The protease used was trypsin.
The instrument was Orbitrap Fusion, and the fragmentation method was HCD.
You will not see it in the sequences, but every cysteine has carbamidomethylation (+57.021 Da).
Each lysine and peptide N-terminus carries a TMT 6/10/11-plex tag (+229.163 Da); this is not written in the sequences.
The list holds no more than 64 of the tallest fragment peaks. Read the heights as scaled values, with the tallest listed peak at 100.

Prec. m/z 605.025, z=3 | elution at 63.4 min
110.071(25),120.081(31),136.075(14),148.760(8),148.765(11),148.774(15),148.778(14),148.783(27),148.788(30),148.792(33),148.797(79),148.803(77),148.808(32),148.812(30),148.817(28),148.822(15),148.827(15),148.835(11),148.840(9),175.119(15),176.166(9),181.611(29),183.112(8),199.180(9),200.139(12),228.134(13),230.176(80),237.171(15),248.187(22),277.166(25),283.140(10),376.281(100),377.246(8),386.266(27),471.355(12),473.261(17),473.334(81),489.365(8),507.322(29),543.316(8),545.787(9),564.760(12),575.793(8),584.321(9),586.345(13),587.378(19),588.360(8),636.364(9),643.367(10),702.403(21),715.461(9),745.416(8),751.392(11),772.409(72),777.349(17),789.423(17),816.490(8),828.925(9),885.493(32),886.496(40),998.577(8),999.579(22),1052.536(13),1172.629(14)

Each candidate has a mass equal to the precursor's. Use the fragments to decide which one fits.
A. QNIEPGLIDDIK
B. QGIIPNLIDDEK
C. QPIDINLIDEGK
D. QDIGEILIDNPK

Result: D, QDIGEILIDNPK. Matched b and y ions: 2 for A, 3 for B, 1 for C and 11 for D.

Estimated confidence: 0.99
Marked peaks:
y2++ 237.171
y1 376.281
b2 473.261
y2 473.334
b3 586.345
y3 587.378
b4 643.367
y4 702.403
b5 772.409
b6 885.493
b7 998.577